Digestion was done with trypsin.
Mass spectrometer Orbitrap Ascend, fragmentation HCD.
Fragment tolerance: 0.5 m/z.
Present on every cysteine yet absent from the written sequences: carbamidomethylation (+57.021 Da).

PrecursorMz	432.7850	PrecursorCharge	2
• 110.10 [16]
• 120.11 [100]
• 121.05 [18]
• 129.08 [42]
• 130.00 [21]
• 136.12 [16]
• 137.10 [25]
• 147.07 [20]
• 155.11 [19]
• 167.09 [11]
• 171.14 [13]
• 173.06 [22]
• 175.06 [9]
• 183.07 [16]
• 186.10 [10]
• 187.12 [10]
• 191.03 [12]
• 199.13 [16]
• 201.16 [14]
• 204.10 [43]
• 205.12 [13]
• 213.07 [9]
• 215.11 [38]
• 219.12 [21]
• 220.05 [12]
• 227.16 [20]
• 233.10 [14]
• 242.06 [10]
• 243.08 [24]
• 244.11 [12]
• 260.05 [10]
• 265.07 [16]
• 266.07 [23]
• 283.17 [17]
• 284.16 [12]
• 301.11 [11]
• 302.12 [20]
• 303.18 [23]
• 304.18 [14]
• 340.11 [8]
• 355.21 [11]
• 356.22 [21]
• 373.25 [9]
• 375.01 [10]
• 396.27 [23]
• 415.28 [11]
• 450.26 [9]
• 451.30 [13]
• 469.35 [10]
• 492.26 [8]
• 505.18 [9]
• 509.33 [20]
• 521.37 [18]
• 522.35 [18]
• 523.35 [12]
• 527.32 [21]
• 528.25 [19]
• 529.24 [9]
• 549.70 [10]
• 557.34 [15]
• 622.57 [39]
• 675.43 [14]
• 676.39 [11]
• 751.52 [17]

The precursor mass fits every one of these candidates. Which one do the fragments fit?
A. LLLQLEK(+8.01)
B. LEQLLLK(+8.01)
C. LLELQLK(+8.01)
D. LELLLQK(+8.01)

D. The b and y ions that match come to 5 for A, 4 for B, 7 for C and 9 for D.

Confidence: 85%
Alternatives: LELILQK(+8.01) (prob. 5%); LEILLQK(+8.01) (prob. 5%)
Assigned peaks (first sequence): 622.57 -> y(5), 215.11 -> a(2), 137.10 -> y(1)-H2O, 243.08 -> b(2), 396.27 -> y(3), 356.22 -> b(3), 509.33 -> y(4), 155.11 -> y(1), 751.52 -> y(6), 283.17 -> y(2), 451.30 -> b(4)-H2O, 469.35 -> b(4)